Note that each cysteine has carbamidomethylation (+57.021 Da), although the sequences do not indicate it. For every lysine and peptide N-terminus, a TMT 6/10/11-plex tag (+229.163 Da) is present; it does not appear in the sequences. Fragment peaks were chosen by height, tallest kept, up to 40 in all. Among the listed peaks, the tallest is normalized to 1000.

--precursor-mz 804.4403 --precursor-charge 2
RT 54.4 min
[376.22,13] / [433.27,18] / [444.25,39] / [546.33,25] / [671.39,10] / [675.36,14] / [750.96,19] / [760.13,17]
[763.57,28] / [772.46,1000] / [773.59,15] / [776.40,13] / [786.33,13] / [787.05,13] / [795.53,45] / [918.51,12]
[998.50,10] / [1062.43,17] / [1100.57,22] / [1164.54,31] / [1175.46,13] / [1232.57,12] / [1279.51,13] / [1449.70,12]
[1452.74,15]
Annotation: [(795.53, "p-H2O 2+"), (444.25, "b2"), (1164.54, "y8"), (546.33, "y3"), (433.27, "y2"), (1062.43, "b7"), (675.36, "y4"), (376.22, "y1"), (1232.57, "b9")]
Hits: {"VDM(+15.99)VNEEIGK": "90%"}
PTMs: oxidation on M3; Molecular formula: C63[13C]8H120N14[15N]2O23S; Precursor mass error: +1.1 ppm; Intensity explained: 15%; Bonds covered: 5 of 9; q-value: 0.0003; Stretches of unproven order: V1-D2, M3-E6

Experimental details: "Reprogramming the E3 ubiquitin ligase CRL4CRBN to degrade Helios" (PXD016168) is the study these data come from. The sample under study is from Homo sapiens. Sample details: run type: fraction series; strain: Jurkat; material: cells; health: T-cell acute lymphoblastic leukemia cell line; time: 4 hours; tmt channels: vehicle (DMSO) x3, ALV1 1 µM, ALV2 1 µM; fraction: 5. Protease: trypsin. The measurements used Orbitrap Fusion Lumos as the mass spectrometer and CID for fragmentation. MS2 resolution: low (0.5 m/z tolerance).